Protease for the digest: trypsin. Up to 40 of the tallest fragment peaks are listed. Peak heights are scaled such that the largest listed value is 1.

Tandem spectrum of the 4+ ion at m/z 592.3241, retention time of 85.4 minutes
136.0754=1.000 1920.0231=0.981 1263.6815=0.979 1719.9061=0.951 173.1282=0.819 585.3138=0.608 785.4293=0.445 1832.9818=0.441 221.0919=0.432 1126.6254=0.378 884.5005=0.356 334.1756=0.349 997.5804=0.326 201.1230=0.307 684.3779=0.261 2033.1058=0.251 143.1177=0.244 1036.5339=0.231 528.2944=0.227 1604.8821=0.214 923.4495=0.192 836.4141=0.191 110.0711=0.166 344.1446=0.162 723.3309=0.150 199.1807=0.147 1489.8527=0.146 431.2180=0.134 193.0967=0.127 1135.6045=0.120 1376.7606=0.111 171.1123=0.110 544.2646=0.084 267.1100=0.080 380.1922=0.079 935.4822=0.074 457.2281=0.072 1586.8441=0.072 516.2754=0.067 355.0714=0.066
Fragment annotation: 528.2944 is y_4, 585.3138 is y_5 +G, 684.3779 is y_6 +V, 785.4293 is y_7 +T, 1832.9818 is y_16, 1920.0231 is y_17 +S, 2033.1058 is y_18 +I, 221.0919 is b_2 +YG, 334.1756 is b_3 +I, 193.0967 is a_2, 143.1177 is GI-CO internal, 171.1123 is GI internal, 173.1282 is IS-CO internal, 201.1230 is IS internal, 267.1100 is HE internal, 344.1446 is DDL internal, 380.1922 is IHE internal, 457.2281 is DDLI internal, 110.0711 is imm(H), 136.0754 is imm(Y)
Best match: YGIISVDDLIHEIITVGPHFK
Match probability: 90%
Modified residues: none
Monoisotopic mass: 2365.2682 Da
Error: -0.4 ppm
Matched intensity: 59%